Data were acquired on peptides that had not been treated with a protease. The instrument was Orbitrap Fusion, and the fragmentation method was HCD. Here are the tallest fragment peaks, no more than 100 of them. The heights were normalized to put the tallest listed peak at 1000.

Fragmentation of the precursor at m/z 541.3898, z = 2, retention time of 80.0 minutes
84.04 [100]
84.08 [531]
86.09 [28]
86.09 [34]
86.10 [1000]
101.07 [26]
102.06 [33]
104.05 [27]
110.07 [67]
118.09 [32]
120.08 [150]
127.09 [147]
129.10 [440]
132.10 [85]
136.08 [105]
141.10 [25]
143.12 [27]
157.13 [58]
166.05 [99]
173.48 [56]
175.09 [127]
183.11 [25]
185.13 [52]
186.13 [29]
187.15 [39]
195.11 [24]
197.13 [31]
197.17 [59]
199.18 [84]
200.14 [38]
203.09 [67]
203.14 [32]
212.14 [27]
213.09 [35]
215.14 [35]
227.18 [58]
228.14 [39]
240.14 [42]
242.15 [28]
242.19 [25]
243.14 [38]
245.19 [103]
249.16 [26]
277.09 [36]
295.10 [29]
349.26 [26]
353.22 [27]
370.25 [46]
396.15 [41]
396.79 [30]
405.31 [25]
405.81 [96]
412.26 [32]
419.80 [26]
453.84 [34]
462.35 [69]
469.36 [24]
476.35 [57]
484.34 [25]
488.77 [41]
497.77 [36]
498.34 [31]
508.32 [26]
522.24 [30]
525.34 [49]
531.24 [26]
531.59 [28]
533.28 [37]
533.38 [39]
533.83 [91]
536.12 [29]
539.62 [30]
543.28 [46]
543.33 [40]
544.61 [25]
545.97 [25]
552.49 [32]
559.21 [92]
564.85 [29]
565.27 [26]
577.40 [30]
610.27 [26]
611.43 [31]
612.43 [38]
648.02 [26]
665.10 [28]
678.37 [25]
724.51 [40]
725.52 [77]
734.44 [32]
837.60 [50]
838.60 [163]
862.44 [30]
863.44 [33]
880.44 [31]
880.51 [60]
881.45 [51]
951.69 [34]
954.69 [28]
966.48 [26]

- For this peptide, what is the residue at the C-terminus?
  That is leucine or isoleucine (L/I).

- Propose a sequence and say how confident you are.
  KLQKLLILL
Confidence: almost certain, 99%
Other contenders: -

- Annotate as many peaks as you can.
  84.04 (immonium Q-NH3), 84.08 (immonium K-NH3), 86.10 (immonium L/I), 101.07 (immonium Q), 132.10 (y1), 227.18 (y2-H2O), 242.19 (b2), 245.19 (y2), 353.22 (b3-NH3), 370.25 (b3), 498.34 (b4), 611.43 (b5), 724.51 (b6), 837.60 (b7)
Looks chimeric with: ALLNIYTEM[+15.9949]/2 at m/z 542.27, with 166.05 (y1), 185.13 (b2), 295.10 (y2), 396.15 (y3), 412.26 (b4), 525.34 (b5), 559.21 (y4)